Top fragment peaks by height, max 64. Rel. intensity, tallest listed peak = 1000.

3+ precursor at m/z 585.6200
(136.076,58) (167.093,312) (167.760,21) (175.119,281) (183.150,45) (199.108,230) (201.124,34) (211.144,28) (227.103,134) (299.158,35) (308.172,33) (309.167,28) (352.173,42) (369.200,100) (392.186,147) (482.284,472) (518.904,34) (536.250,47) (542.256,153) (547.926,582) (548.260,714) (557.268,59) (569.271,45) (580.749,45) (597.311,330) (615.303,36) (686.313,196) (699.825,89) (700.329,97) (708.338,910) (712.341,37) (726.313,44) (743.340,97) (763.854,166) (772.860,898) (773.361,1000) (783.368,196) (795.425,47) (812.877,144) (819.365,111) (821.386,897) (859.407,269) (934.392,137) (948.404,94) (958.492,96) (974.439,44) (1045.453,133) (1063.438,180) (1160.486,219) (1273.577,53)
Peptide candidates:
  IPEGERVDFDDIH(cam)R (0.90)
Calculated mass: 1753.8384 Da | Matched intensity: 76% | Bond coverage: 11 of 13 | Protein: Troponin T, slow skeletal muscle (Tnnt1, O88346) | Taxon: Mus musculus | Order taken from the database: G4-E5, R6-V7
Assignments: y1 = 175.119, y2 = 369.200, y3 = 482.284, y4 = 597.311, y4++ = 299.158, y5 = 712.341, y6 = 859.407, y7 = 974.439, y9++ = 615.303, y11++ = 708.338, y12++ = 772.860, y13++ = 821.386, y13+++ = 547.926, b2 = 211.144, b11 = 1273.577, y2-NH3 = 352.173, y11-NH3++ = 699.825, y12-H2O++ = 763.854, y13-NH3++ = 812.877, a2 = 183.150, PE-CO internal = 199.108, PE internal = 227.103, IH(cam) internal = 308.172, PEGER internal = 569.271, y13+++ isotope = 548.260, y11-NH3++ isotope = 700.329, y12++ isotope = 773.361

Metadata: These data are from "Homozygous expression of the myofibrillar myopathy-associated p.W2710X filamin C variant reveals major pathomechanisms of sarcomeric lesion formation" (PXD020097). The sample was taken from Mus musculus. Sample details: material: soleus muscle fiber sarcoplasm, laser-microdissected; extract: tryptic digest. Cleaved with trypsin. Instrument | Q Exactive.